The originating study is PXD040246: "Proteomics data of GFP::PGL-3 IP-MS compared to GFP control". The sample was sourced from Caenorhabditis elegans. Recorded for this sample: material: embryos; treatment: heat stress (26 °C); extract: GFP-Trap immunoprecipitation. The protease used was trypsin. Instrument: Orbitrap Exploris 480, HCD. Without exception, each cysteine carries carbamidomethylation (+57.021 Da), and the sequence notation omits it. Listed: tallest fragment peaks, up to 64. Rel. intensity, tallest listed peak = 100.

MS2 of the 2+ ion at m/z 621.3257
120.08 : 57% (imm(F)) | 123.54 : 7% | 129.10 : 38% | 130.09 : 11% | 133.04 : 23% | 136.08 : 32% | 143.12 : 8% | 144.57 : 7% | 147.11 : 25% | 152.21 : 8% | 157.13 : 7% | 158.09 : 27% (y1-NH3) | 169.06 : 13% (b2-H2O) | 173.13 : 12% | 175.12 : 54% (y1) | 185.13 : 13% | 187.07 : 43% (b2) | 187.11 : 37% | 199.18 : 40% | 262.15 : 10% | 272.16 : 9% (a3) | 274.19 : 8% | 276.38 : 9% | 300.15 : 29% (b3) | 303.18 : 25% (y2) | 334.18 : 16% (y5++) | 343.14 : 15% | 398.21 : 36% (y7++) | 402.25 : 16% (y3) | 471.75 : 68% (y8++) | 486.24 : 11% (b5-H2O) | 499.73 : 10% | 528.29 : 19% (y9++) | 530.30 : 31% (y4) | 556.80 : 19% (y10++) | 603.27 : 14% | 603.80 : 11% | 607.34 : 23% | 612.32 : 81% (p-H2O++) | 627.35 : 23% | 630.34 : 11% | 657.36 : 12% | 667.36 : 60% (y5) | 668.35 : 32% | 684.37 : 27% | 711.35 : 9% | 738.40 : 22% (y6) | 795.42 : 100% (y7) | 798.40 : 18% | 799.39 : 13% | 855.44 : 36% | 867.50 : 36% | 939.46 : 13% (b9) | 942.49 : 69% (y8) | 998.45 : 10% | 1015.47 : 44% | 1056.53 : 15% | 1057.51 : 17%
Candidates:
1) EGLFGAHQVQR	high, 99%
Modifications: none | Precursor mass error: +4.5 ppm | Share of listed intensity explained: 55% | Cleavages seen: 10 of 10 | Protein: Spectrin alpha chain (spc-1, Q21408) | Residues: 266-276 | Protein's organism: Caenorhabditis elegans | Neutral mass: 1240.637 Da